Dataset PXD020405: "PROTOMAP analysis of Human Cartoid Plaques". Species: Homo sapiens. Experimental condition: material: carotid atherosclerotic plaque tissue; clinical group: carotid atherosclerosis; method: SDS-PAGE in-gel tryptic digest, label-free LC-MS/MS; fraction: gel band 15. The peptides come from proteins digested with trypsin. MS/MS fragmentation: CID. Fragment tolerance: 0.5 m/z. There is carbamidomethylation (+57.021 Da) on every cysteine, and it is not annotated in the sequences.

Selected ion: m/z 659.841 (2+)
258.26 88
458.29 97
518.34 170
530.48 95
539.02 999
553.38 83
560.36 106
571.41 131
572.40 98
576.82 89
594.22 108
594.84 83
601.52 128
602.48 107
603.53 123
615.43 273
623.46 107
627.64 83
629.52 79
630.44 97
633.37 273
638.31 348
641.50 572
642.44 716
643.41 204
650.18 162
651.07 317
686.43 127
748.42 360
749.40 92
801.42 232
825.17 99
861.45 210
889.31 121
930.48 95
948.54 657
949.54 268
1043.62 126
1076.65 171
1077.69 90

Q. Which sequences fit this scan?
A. LEKSIDDLEEK, probability 99%

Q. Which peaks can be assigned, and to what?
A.
  258.26 y_2-H2O
  458.29 b_4
  518.34 y_4
  539.02 y_9++
  553.38 b_5-H2O
  571.41 b_5
  603.53 y_10++
  633.37 y_5
  651.07 prec-H2O++
  686.43 b_6
  748.42 y_6
  749.40 y_6 M+1
  801.42 b_7
  861.45 y_7
  930.48 y_8-H2O
  948.54 y_8
  949.54 y_8 M+1
  1043.62 b_9
  1076.65 y_9
  1077.69 y_9 M+1

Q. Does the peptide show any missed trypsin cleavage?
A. Yes, 1: after K3.

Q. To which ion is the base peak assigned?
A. The ion y_9++ gives the peak at m/z 539.02; it corresponds to the last 9 residues (KSIDDLEEK), charge 2+.

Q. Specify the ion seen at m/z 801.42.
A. The peak at m/z 801.42 comes from b_7, that is, the first 7 residues (LEKSIDD), charge 1+.

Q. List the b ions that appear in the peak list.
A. b4, b5, b6, b7 and b9.